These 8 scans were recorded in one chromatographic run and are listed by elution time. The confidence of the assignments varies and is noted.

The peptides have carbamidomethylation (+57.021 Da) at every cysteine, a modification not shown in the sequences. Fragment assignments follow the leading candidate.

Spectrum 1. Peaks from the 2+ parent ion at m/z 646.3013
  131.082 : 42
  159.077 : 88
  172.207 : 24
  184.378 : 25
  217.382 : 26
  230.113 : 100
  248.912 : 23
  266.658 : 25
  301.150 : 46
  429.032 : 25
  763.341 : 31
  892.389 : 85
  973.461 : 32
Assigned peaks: 763.341 [y6], 892.389 [y7], 159.077 [b2], 230.113 [b3], 301.150 [b4], 131.082 [a2]
Candidates, best first:
* SAAAVEEQTEEK (90%)
Modifications: none
Molecular formula: C52H86N14O24
Observed mass: 1290.588 Da
Order not shown by the fragments: S1-A2, E7-K12

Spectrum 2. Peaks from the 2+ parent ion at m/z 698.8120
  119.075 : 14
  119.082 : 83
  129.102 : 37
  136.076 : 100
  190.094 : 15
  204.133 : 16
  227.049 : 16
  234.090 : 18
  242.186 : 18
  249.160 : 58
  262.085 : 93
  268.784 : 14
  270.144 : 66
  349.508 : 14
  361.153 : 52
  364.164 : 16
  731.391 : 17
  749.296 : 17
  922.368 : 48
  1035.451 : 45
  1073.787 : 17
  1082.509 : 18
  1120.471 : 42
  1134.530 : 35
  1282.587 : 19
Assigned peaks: 204.133 [y2], 364.164 [y3], 922.368 [y8], 1035.451 [y9], 262.085 [b2], 361.153 [b3], 129.102 [y1-H2O], 234.090 [a2]
Candidates, best first:
* TCVLNDNTNCGK isolated at M+1 (90%)
Modifications: only the fixed ones
Molecular formula: C53H90N18O22S2
Observed mass: 1395.609 Da (M+1 peak)
Order not shown by the fragments: T1-C2, N5-N9, G11-K12

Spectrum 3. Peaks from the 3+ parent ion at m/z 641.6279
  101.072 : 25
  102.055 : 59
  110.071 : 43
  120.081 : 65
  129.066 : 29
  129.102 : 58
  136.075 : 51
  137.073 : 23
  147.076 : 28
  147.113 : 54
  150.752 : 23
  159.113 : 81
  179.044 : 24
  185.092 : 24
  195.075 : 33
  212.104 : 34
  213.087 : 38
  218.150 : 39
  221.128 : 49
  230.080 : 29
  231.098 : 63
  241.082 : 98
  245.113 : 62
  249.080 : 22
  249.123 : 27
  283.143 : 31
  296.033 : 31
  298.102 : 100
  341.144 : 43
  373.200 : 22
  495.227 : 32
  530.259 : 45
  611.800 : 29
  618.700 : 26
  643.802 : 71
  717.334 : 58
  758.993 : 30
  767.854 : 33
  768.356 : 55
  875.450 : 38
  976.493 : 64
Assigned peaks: nothing assigned
Candidates, best first: no reliable match
Observed mass: 1921.862 Da

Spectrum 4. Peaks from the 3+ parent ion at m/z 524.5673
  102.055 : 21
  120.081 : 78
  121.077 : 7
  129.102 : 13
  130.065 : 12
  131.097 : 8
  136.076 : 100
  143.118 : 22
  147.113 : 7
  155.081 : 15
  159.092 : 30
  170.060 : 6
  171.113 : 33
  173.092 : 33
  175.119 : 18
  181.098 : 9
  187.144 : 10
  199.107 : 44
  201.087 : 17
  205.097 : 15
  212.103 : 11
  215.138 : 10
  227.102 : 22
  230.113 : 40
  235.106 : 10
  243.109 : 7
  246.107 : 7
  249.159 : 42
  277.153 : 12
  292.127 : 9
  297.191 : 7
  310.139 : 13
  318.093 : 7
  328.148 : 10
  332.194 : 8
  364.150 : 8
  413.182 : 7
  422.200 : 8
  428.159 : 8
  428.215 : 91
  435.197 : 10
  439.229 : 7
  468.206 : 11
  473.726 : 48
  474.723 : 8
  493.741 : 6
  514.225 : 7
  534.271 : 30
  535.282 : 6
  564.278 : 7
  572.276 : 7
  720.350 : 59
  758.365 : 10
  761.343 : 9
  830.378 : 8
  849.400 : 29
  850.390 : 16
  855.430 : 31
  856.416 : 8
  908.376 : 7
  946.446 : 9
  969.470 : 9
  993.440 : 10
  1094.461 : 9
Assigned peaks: 147.113 [y1], 332.194 [y3], 761.343 [y7], 908.376 [y8], 1094.461 [y9], 201.087 [b2], 364.150 [b3], 129.102 [y1-H2O], 173.092 [a2], 102.055 [E immonium], 136.076 [Y immonium], 159.092 [W immonium]
Candidates, best first:
* AEYIWM[Oxidation]DGQEGQK isolated at M+1 (80%)
Observed mass: 1570.680 Da (M+1 peak)

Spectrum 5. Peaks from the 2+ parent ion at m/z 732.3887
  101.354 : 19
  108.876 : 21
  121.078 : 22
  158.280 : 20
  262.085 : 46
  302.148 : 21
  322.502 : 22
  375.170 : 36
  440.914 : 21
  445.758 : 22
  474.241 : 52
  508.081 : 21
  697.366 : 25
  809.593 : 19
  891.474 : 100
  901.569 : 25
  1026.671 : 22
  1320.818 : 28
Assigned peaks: 697.366 [y7], 891.474 [y9], 262.085 [b2], 375.170 [b3], 474.241 [b4]
Candidates, best first:
* NM[Oxidation]LVVPPGSGIVHQ (90%)
Modifications: oxidation on M2
Molecular formula: C64H106N18O19S
Observed mass: 1462.763 Da
Order not shown by the fragments: N1-M2, G8-Q14

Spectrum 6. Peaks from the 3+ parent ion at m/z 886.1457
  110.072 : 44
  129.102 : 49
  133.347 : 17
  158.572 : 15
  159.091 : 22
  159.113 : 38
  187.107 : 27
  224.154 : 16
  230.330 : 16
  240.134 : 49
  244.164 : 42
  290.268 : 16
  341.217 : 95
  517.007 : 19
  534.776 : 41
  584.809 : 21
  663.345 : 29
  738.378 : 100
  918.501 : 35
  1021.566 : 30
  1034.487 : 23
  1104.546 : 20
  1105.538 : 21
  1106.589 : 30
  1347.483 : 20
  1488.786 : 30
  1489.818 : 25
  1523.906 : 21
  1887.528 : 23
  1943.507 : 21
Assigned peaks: 244.164 [y2], 341.217 [y3], 918.501 [y8], 1488.786 [y14], 1106.589 [y20 2+], 187.107 [b2], 534.776 [b9 2+], 663.345 [b12 2+], 129.102 [y1-H2O], 159.113 [a2], 110.072 [H immonium]
Candidates, best first:
* SVEKPIYNHVTGLLDAPETIHPPK isolated at M+1 (90%)
Modifications: none
Molecular formula: C121H191N31O36
Observed mass: 2655.415 Da (M+1 peak)
Order not shown by the fragments: S1-V2, E3-K4, P5-H9, T11-G12, L13-A16, P17-H21, P23-K24

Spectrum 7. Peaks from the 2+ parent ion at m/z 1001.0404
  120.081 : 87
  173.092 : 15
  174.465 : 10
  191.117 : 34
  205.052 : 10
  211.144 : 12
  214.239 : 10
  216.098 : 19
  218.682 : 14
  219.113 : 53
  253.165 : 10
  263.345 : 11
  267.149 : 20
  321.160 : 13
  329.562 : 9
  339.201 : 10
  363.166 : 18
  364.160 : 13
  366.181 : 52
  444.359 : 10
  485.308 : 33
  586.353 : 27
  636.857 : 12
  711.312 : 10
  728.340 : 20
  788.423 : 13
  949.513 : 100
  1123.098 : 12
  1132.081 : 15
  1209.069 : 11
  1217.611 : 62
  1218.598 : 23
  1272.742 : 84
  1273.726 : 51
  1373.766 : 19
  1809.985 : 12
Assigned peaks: 485.308 [y5], 586.353 [y6], 949.513 [y9], 1272.742 [y12], 636.857 [y12 2+], 1373.766 [y13], 219.113 [b2], 366.181 [b3], 728.340 [b6], 711.312 [b6-NH3], 191.117 [a2], 211.144 [internal PL], 216.098 [internal NT], 339.201 [internal PAGL], 363.166 [internal FNT], 364.160 [internal PHE], 120.081 [F immonium]
Candidates, best first:
* AFFFNTPLLPHETPAGLK isolated at M+1 (90%)
Modifications: none
Molecular formula: C97H142N22O24
Observed mass: 2000.066 Da (M+1 peak)
Order not shown by the fragments: A1-F2, F4-N5, P7-L9, P10-E12, P14-K18

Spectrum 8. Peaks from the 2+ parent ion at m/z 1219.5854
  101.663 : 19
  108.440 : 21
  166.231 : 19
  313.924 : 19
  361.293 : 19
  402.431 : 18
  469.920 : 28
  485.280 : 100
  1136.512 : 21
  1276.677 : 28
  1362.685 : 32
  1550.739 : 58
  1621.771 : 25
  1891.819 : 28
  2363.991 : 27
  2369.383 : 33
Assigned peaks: 485.280 [y4], 1362.685 [y13], 1550.739 [y15], 1621.771 [y16]
Candidates, best first:
* SSANVEDLAGMSGAGLYESIPNVR isolated at M+1 (40%)
* SSAN[Deamidated]VEDLAGMSGAGLYESIPNVR (20%)
Observed mass: 2437.156 Da (M+1 peak)

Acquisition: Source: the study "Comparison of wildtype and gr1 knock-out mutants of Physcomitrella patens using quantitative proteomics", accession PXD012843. Sample from Physcomitrium patens. 15N metabolic labelling of protonema, mill homogenisation, SDS extraction, FASP tryptic digestion; nanoLC C18 50 cm gradient on Q Exactive Plus, positive mode, top-12 HCD data-dependent acquisition. Enzyme: trypsin. Acquired with HCD fragmentation.